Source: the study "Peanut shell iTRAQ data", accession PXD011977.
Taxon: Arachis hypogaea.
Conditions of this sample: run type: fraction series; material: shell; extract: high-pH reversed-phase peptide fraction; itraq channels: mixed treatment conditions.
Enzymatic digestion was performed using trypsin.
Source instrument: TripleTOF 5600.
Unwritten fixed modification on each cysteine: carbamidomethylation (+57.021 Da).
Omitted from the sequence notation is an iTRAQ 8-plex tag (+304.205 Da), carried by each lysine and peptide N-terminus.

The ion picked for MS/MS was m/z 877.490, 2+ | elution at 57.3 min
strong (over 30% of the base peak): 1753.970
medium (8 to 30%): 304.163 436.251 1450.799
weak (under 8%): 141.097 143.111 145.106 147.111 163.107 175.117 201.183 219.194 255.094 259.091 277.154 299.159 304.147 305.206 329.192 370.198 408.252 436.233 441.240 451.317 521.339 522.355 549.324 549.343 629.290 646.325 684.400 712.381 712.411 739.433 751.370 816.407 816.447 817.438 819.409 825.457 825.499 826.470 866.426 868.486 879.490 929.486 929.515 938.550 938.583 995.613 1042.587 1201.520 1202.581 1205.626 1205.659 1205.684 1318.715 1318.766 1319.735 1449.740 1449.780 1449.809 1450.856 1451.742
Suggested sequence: MLYIIGLGLGDER, 0.99
Molecular formula: C72[13C]7H132N19[15N]O22S
Calculated mass: 1752.9751 Da
Bond coverage: 9 of 12
Neutral mass: 1752.965 Da
Order not fixed by the main ion series: G8-D11
Peak identities:
y1	175.117
y2	304.163
a1	408.252
b1	436.251
a2	521.339
b2	549.343
y6-NH3	629.290
y6	646.325
a3	684.400
b3	712.411
y8	816.407
b4	825.499
precursor-H2O^2	868.486
y9	929.515
b5	938.583
b6	995.613
y10	1042.587
y11	1205.659
y12	1318.715
b11	1450.856